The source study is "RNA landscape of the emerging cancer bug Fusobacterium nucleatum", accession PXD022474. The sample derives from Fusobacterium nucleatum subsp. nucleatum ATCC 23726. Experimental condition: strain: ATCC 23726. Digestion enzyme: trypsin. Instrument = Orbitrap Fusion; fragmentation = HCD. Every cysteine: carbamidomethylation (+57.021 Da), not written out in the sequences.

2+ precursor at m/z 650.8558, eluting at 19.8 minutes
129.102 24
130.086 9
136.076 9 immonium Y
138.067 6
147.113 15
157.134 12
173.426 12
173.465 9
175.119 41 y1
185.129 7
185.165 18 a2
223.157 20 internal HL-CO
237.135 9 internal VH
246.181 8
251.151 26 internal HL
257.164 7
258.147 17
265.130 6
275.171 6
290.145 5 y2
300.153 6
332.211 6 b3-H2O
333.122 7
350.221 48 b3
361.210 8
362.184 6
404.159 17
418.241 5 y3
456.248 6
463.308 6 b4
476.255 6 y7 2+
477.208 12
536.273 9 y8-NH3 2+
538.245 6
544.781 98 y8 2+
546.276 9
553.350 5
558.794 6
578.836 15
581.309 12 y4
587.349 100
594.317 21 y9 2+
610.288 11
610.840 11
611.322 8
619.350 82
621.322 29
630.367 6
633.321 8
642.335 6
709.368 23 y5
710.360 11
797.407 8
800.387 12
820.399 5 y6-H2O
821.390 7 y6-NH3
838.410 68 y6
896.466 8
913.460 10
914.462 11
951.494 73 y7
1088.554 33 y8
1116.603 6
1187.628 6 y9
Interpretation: IVHLEQYKDR 99%
Chemical formula: C58H93N17O17
Calculated monoisotopic mass: 1299.6935 Da
Bond coverage: 9 of 9
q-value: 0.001
Protein: ABC transporter, ATP-binding protein (HMPREF0397_0119, D5RA84)
Protein positions: 124-133
Organism: Fusobacterium nucleatum
Measured neutral mass: 1299.697 Da